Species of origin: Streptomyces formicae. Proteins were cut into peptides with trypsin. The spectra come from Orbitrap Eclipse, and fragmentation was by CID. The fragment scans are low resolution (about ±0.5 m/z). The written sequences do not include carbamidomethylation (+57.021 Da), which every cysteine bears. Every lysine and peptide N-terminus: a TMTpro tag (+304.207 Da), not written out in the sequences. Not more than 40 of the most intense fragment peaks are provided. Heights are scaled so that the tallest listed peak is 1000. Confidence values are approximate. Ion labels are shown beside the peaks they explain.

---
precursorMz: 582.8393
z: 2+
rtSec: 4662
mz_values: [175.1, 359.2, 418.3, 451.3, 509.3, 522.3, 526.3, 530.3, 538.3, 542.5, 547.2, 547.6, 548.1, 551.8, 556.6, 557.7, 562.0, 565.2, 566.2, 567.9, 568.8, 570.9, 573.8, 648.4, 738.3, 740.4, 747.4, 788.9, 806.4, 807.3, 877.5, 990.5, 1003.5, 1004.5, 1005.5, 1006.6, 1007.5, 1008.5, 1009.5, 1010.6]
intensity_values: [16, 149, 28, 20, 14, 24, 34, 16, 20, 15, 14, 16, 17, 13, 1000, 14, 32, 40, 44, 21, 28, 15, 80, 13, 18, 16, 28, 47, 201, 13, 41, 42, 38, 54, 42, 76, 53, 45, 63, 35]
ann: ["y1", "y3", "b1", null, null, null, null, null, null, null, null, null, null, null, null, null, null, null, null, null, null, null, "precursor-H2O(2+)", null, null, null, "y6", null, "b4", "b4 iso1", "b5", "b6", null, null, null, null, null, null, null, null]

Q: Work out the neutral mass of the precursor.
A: 1163.664 Da [(m/z − 1.00728) × 2].

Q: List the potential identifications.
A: LSWDALR
Est. probability: 0.90
Next best: none

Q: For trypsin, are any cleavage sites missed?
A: No.

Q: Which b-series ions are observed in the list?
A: b1, b4, b5 and b6.

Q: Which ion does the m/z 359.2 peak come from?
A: At m/z 359.2 the ion is y3, which denotes the last 3 residues (ALR), charge 1+.